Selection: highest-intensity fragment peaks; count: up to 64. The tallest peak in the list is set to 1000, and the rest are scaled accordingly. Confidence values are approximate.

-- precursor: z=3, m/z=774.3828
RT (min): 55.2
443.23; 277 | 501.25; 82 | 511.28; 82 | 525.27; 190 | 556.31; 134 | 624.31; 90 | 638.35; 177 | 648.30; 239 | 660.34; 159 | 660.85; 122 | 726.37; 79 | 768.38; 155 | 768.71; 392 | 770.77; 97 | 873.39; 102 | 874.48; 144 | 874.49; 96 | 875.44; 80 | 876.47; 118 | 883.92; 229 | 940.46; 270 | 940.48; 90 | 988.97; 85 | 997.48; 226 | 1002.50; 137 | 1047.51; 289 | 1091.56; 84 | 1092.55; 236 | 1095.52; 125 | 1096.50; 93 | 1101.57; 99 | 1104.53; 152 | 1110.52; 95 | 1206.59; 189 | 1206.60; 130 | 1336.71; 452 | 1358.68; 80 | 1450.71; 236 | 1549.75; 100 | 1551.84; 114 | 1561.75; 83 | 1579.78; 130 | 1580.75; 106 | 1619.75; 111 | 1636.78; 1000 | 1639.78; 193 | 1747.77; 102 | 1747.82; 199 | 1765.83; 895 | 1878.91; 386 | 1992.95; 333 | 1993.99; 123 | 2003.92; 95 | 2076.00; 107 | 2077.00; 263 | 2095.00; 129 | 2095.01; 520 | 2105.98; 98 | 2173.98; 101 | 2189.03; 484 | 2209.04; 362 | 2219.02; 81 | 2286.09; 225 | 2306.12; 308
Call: INTNLEGEMLNSMVHLYQSK, 99%
Modifications: none
Theoretical neutral mass: 2320.1192 Da
Error: +3.2 ppm
Share of listed intensity explained: 50%
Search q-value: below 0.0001
Order taken from the database: S12-M13, V14-H15, Y17-K20
Annotated peaks: y4 = 525.27, y5 = 638.35, y7 = 874.48, y9 = 1092.55, y10 = 1206.59, y11²⁺ = 660.34, y12 = 1450.71, y13 = 1579.78, y14 = 1636.78, y15 = 1765.83, y16 = 1878.91, y17 = 1992.95, y18²⁺ = 1047.51, y19²⁺ = 1104.53, b4 = 443.23, b5 = 556.31, y13-H2O = 1561.75, y14-NH3 = 1619.75, y15-H2O = 1747.82, y18-H2O = 2076.00, y19-H2O²⁺ = 1095.52, parent-H2O³⁺ = 768.38, parent-NH3³⁺ = 768.71, y18-H2O+i = 2077.00

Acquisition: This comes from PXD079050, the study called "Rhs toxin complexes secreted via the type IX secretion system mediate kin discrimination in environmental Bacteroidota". Sample origin: Chryseobacterium nematophagum. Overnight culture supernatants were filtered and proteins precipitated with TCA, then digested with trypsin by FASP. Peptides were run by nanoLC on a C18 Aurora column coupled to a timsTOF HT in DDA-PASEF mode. The sample: material: culture supernatant (secreted proteins); time: overnight culture; extract: TCA precipitation. Protein cleavage by trypsin. The instrument was timsTOF HT.